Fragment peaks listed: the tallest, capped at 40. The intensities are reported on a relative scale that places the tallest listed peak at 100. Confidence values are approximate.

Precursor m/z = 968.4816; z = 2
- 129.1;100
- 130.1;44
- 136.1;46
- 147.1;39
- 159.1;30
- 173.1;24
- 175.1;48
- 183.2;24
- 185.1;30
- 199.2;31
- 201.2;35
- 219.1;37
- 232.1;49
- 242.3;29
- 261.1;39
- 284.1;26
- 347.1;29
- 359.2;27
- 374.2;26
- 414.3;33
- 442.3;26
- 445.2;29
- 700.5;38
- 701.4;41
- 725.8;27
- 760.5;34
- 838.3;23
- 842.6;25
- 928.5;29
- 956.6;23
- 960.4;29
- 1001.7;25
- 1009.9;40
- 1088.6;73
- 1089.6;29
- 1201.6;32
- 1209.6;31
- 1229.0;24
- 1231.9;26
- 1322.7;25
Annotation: [(175.1, "y1"), (347.1, "y3"), (960.4, "y8"), (1088.6, "y10"), (1201.6, "y11"), (219.1, "b2"), (201.2, "b2-H2O"), (159.1, "immonium W"), (1089.6, "y10 M+1")]
Proposed peptide: FASTAEQLGAQSLWVGDR
Certainty: highly likely
Monoisotopic mass: 1934.9486 Da; Explained intensity: 25%; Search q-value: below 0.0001; Observed mass: 1934.949 Da

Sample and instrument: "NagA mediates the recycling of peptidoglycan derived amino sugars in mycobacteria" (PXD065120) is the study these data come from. Species of origin: Mycolicibacterium smegmatis. Recorded for this sample: material: whole cells; medium: Middlebrook 7H9; time: mid-exponential phase (OD600 0.8); genotype: wild type. Proteins were cut into peptides with trypsin. Tandem mass spectra were obtained on Orbitrap Fusion. Expect fragment mass errors of up to 0.5 m/z.